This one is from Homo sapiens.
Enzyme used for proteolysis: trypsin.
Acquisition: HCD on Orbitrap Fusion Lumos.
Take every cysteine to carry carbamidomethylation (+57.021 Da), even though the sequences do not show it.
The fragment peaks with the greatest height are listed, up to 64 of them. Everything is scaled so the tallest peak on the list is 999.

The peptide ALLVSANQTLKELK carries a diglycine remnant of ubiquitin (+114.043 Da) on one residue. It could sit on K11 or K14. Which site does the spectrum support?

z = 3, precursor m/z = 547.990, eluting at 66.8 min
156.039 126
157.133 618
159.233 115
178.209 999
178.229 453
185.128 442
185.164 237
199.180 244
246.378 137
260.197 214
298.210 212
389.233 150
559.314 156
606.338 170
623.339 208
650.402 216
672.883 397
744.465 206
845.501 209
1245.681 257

The site is K11, that is, ALLVSANQTLK(gg)ELK. For y2 at 260.197 and y3 at 389.233, K11 gives a match and placement on K14 gives none.

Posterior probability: 0.99
Ion assignments:
ion	m/z
a2	157.13
b2	185.13
y2	260.20
b3	298.21
y3	389.23
y10^2	623.34
y11^2	672.88
y5	744.47
y6	845.50
y10	1245.68